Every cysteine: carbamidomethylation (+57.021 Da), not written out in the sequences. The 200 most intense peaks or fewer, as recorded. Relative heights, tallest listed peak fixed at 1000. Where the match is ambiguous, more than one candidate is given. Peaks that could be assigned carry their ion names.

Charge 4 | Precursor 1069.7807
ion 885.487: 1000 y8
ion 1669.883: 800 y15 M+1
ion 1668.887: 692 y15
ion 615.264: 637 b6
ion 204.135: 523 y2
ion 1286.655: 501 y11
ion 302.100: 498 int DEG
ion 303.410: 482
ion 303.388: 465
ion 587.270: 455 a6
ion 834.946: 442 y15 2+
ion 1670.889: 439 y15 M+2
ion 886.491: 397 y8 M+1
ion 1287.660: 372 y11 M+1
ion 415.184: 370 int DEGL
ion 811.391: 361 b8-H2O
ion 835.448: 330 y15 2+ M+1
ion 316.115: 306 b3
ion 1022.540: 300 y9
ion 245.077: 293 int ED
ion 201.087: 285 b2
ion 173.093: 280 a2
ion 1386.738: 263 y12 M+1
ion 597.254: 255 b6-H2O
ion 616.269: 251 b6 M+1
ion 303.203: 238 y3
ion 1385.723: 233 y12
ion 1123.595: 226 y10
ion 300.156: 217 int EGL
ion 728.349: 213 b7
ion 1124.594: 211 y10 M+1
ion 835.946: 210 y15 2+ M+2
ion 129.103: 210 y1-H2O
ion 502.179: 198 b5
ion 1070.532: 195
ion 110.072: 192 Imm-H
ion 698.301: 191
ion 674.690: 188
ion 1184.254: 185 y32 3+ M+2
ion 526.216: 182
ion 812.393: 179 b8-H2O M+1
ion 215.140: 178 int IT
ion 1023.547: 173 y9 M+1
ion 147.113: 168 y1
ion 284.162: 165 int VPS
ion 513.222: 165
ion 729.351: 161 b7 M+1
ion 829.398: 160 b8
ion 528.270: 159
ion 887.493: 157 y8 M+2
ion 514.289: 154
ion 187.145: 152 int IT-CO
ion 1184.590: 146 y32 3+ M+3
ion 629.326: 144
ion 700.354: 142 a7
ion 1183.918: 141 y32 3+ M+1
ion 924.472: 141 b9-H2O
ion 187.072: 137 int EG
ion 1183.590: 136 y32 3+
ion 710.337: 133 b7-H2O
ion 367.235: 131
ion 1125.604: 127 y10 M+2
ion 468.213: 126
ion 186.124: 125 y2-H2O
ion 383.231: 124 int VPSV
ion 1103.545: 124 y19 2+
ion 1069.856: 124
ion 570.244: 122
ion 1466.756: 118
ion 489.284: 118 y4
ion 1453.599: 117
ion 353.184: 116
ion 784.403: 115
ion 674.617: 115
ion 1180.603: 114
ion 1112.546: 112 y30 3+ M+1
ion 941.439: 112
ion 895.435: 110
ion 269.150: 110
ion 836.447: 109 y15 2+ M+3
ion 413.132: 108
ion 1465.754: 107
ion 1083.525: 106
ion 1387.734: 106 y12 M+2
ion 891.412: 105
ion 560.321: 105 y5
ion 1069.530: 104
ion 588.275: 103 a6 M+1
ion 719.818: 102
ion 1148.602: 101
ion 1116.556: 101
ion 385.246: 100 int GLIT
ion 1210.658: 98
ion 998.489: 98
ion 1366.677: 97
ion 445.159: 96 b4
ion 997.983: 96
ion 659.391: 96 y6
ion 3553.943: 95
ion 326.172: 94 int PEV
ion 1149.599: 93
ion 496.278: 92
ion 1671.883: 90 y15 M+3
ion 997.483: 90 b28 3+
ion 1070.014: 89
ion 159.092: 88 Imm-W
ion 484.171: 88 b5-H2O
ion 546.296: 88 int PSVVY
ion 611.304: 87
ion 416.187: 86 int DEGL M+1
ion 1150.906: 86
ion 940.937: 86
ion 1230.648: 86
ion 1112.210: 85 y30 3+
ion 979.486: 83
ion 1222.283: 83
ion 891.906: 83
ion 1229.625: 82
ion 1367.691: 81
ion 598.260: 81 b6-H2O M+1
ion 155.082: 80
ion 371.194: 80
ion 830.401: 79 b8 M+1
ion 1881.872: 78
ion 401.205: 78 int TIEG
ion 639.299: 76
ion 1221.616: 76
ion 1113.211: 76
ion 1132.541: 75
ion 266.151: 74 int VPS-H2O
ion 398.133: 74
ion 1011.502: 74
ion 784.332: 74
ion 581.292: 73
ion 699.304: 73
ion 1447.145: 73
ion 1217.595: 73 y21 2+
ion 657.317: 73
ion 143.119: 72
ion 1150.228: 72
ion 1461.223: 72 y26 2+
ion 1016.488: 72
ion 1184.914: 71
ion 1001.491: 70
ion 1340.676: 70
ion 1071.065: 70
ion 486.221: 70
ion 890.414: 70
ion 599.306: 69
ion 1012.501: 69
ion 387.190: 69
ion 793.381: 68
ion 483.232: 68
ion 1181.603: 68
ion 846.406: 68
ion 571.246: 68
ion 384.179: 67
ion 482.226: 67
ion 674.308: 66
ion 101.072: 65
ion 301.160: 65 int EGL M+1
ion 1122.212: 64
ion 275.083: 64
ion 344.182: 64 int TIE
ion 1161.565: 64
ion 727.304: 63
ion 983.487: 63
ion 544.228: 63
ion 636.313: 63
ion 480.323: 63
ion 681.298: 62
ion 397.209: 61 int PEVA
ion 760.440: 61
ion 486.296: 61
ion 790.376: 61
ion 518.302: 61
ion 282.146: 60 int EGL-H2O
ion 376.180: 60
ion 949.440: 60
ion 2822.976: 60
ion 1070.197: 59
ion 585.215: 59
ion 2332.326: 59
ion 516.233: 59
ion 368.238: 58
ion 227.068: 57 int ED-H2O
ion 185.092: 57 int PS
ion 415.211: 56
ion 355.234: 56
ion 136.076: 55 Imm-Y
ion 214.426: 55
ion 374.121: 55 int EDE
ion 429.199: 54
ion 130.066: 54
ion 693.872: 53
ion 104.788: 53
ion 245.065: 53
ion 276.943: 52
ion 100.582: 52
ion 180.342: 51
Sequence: AEDEGLITIEGINGGHVHIDYN[Deamidated]CVPSVVYTHPEVAWVGK
Reliability: tentative
Also possible: AEDEGLITIEGINGGHVHIDYNCVPSVVYTHPEVAWVGK picked at isotope +1 (doubtful); AEDEGLITIEGIN[Deamidated]GGHVHIDYNCVPSVVYTHPEVAWVGK (doubtful)
Protein's organism: Drosophila melanogaster
Precursor neutral mass: 4275.094 Da

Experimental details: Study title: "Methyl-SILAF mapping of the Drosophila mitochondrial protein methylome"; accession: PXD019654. The biological source of the sample is Drosophila melanogaster. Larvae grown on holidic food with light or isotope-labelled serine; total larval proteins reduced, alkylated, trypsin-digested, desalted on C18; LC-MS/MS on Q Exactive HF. The protease used was trypsin. Fragment ions were generated by HCD.